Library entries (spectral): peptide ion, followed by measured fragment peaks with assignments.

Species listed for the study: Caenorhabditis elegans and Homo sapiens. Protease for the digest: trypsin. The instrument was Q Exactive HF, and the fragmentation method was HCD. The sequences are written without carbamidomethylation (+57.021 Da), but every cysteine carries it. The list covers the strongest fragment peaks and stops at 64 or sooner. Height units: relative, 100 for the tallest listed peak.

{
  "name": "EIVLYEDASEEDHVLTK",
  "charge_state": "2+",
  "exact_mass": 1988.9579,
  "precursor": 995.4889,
  "data": [[147.113, 15, "y(1)"], [175.120, 12], [185.165, 12, "int. IV-CO"], [197.128, 9], [201.124, 8], [212.103, 6], [213.160, 16, "int. IV"], [215.139, 65, "a(2)"], [225.123, 11, "b(2)-H2O"], [229.118, 44], [243.134, 100, "b(2)"], [248.161, 15, "y(2)"], [249.159, 15, "int. LY-CO"], [265.118, 6, "int. YE-CO"], [277.156, 10, "int. LY"], [293.113, 12, "int. YE"], [296.197, 9], [299.137, 11], [315.112, 6], [324.192, 28, "b(3)-H2O"], [342.202, 76, "b(3)"], [361.244, 16, "y(3)"], [392.181, 30], [406.197, 8, "int. LYE"], [437.275, 6, "b(4)-H2O"], [455.287, 15, "b(4)"], [460.313, 6, "y(4)"], [505.264, 6, "int. VLYE"], [527.250, 7], [597.376, 21, "y(5)"], [607.221, 6], [625.293, 6], [678.332, 20], [712.394, 9, "y(6)"], [749.442, 22], [759.857, 6], [768.337, 7], [841.430, 6], [881.413, 7], [913.314, 7], [1012.391, 8], [1041.547, 6], [1057.513, 16, "y(9)"], [1076.373, 8], [1125.466, 5], [1128.560, 17, "y(10)"], [1129.547, 6], [1144.547, 8], [1175.453, 7], [1243.582, 23, "y(11)"], [1244.561, 7], [1258.592, 9], [1288.540, 13], [1289.523, 6], [1338.618, 6], [1342.662, 8], [1354.612, 9, "y(12)-H2O"], [1355.647, 60], [1372.621, 23, "y(12)"], [1517.647, 5], [1518.685, 8], [1535.687, 39, "y(13)"], [1648.777, 13, "y(14)"], [1649.747, 8]]
}
Probability correct: 0.99

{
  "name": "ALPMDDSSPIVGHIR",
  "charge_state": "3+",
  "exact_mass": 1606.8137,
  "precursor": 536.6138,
  "data": [[120.081, 9], [129.103, 22], [130.087, 13], [136.076, 41], [141.102, 10], [144.066, 39], [147.113, 30], [153.102, 41], [155.118, 11], [157.097, 9], [157.134, 76, "a(2)"], [173.128, 12], [175.119, 26, "y(1)"], [183.113, 13], [183.150, 24], [185.092, 9], [185.129, 17, "b(2)"], [189.087, 55], [199.071, 39], [200.139, 41], [201.106, 45], [211.144, 11], [217.082, 44], [229.100, 16], [235.107, 20], [241.645, 12, "y(4)++"], [246.181, 28], [270.145, 15], [288.203, 14, "y(2)"], [291.179, 12, "y(5)++"], [298.140, 24], [300.118, 11], [334.176, 14], [344.127, 22, "int. PMD"], [348.193, 13], [359.267, 13], [396.248, 24, "y(7)++"], [398.171, 42], [399.182, 8], [425.262, 14, "y(3)"], [459.157, 23, "int. PMDD"], [465.259, 9, "y(4)-NH3"], [469.240, 9], [482.284, 92, "y(4)"], [483.274, 14], [497.239, 9], [511.255, 15], [522.327, 11], [581.353, 100, "y(5)"], [593.368, 22], [597.198, 11], [608.772, 8], [609.275, 9], [610.323, 8], [615.207, 35], [633.217, 31, "int. PMDDSS"], [694.434, 20, "y(6)"], [756.428, 46], [791.489, 60, "y(7)"], [855.496, 15], [878.518, 11, "y(8)"], [965.552, 13, "y(9)"], [1080.580, 10, "y(10)"], [1195.615, 14, "y(11)"]]
}
Probability correct: 0.99

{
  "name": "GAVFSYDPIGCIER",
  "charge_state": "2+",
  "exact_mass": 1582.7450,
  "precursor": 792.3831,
  "data": [[110.072, 9], [120.081, 30, "imm(F)"], [129.066, 3, "b(2)"], [129.103, 11], [130.087, 6], [136.062, 4], [136.076, 14, "imm(Y)"], [147.113, 11], [159.092, 3], [175.119, 13, "y(1)"], [183.113, 10], [183.150, 17, "int. PI-CO"], [185.164, 3], [186.123, 4], [199.180, 4], [200.139, 3, "a(3)"], [204.135, 14], [207.113, 6, "int. FS-CO"], [211.144, 18, "int. PI"], [215.139, 4], [216.098, 5], [219.149, 6, "int. VF-CO"], [223.107, 4], [228.134, 38, "b(3)"], [235.107, 10, "int. FS"], [247.114, 5], [247.144, 4, "int. VF"], [251.150, 7], [277.161, 3], [297.156, 4], [303.202, 4], [315.166, 3], [326.171, 5, "int. DPI"], [343.180, 8], [361.150, 7], [363.166, 3], [366.132, 5, "int. SYD"], [371.175, 21], [422.722, 5, "y(7)++"], [490.727, 3], [491.232, 5], [499.735, 5], [500.234, 7], [513.198, 5, "int. FSYD"], [581.315, 5], [634.299, 14, "y(5)"], [696.341, 8], [744.399, 3], [747.385, 4, "y(6)"], [783.369, 3, "parent-H2O++"], [799.472, 6], [827.416, 4, "y(7)-NH3"], [844.436, 100, "y(7)"], [881.454, 3], [889.479, 4], [959.464, 19, "y(8)"], [980.449, 4], [999.458, 4], [1122.527, 15, "y(9)"], [1148.626, 4], [1149.618, 7], [1209.559, 27, "y(10)"], [1262.691, 4], [1356.630, 12, "y(11)"]]
}
Probability correct: 0.99

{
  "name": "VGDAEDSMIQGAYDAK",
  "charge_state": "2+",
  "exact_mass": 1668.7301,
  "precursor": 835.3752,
  "data": [[120.081, 16], [129.103, 52, "a(2)"], [130.087, 22, "y(1)-NH3"], [136.062, 14], [136.076, 25, "imm(Y)"], [147.113, 40, "y(1)"], [152.057, 22], [157.097, 24, "b(2)"], [159.077, 13, "int. DA-CO"], [169.097, 12], [175.119, 11], [183.113, 10], [187.071, 20, "int. DA"], [200.140, 15, "y(2)-H2O"], [201.088, 27, "int. AE"], [201.123, 19, "y(2)-NH3"], [218.150, 56, "y(2)"], [226.119, 20], [229.117, 18], [242.150, 12, "int. IQ"], [244.093, 31, "int. GDA"], [257.125, 11, "int. QGA"], [272.124, 100, "b(3)"], [297.156, 12], [315.166, 31, "y(3)-H2O"], [316.116, 18, "int. DAE"], [333.177, 33, "y(3)"], [337.151, 24], [343.161, 23, "b(4)"], [350.136, 10, "int. AYD"], [354.177, 32], [372.177, 10], [373.135, 21, "int. GDAE"], [405.213, 14], [406.159, 15], [412.182, 10], [433.206, 12], [457.229, 17], [472.203, 13, "b(5)"], [485.220, 10], [488.166, 10], [494.230, 11], [496.241, 41, "y(4)"], [518.190, 12], [519.248, 11], [534.260, 11], [535.217, 13], [544.242, 10], [567.280, 17, "y(5)"], [619.355, 18], [624.300, 75, "y(6)"], [647.346, 32], [732.426, 14], [734.356, 15], [735.335, 41, "y(7)-NH3"], [752.358, 44, "y(7)"], [760.425, 28], [865.443, 55, "y(8)"], [996.477, 26, "y(9)"], [1083.516, 34, "y(10)"], [1184.598, 24], [1198.541, 47, "y(11)"], [1327.584, 23, "y(12)"], [1398.618, 10, "y(13)"]]
}
Probability correct: 0.99

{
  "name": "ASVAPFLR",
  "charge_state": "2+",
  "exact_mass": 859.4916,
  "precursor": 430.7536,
  "data": [[70.066, 23, "imm(P)"], [72.081, 67, "imm(V)"], [74.061, 4], [84.045, 7], [84.081, 16], [86.097, 100, "imm(L/I)"], [87.056, 13], [88.040, 5], [98.985, 4], [100.076, 8], [101.071, 4], [102.056, 5], [104.053, 5], [110.072, 17], [113.071, 4], [120.081, 35, "imm(F)"], [123.117, 6], [129.103, 19], [130.086, 14], [131.081, 12, "a(2)"], [136.076, 7], [143.118, 24, "int. VA-CO"], [147.113, 20], [157.134, 4], [158.092, 4, "y(1)-NH3"], [159.077, 15, "b(2)"], [159.112, 9, "int. SV-CO"], [169.097, 7, "int. AP"], [170.092, 7], [171.077, 11], [171.113, 11, "int. VA"], [173.129, 19], [175.086, 4], [175.119, 28, "y(1)"], [187.108, 61, "int. SV"], [188.102, 8], [199.071, 6], [199.180, 13], [201.123, 8], [202.107, 5], [212.140, 4], [215.103, 27], [216.098, 32], [216.123, 7], [217.136, 15], [219.131, 6], [230.175, 9], [233.165, 4], [240.134, 27, "b(3)-H2O"], [245.130, 11, "int. PF"], [258.145, 11, "b(3)"], [262.141, 7], [266.666, 28, "y(4)++"], [272.172, 32], [288.203, 4, "y(2)"], [317.163, 4], [329.146, 6], [373.185, 4], [435.272, 6, "y(3)"], [437.175, 6], [515.299, 7, "y(4)-NH3"], [532.325, 46, "y(4)"], [603.361, 30, "y(5)"], [702.432, 11, "y(6)"]]
}
Probability correct: 0.99

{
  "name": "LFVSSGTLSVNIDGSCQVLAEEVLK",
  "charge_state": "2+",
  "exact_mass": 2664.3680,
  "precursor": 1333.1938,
  "data": [[187.108, 13, "int. VS"], [228.134, 9, "int. NI"], [233.165, 57, "a(2)"], [260.197, 31, "y(2)"], [261.160, 100, "b(2)"], [282.181, 10], [315.130, 22], [330.129, 11, "int. AEE"], [333.142, 13, "int. SSGT"], [334.177, 9, "int. FVS"], [341.181, 16], [358.163, 9, "int. EEV"], [359.266, 22, "y(3)"], [360.228, 23, "b(3)"], [410.203, 20], [428.215, 33], [429.198, 10, "int. AEEV"], [429.250, 18, "b(4)-H2O"], [443.210, 9], [446.225, 16], [447.265, 13, "b(4)"], [488.310, 40, "y(4)"], [497.235, 9], [509.270, 10], [527.281, 16], [528.325, 11], [541.301, 10], [542.281, 17], [545.296, 11], [561.267, 9], [575.281, 15], [596.306, 13], [614.311, 9], [617.353, 45, "y(5)"], [647.245, 16], [656.341, 15], [670.356, 9], [674.352, 36, "b(7)-H2O"], [688.387, 83, "y(6)"], [692.362, 19, "b(7)"], [760.318, 16], [769.425, 10], [787.436, 24, "b(8)-H2O"], [801.474, 68, "y(7)"], [805.450, 10, "b(8)"], [831.365, 9], [856.473, 10], [874.376, 12], [874.456, 9], [900.544, 23, "y(8)"], [987.459, 9], [1028.608, 11, "y(9)"], [1188.626, 18, "y(10)"], [1275.666, 14, "y(11)"], [1447.711, 84, "y(13)"], [1560.795, 34, "y(14)"], [1657.814, 12, "y(15)-NH3"], [1674.837, 96, "y(15)"], [1773.909, 39, "y(16)"], [1860.946, 74, "y(17)"], [1861.923, 51], [1862.874, 10], [1974.024, 22, "y(18)"], [2132.091, 12, "y(20)"]]
}
Probability correct: 0.99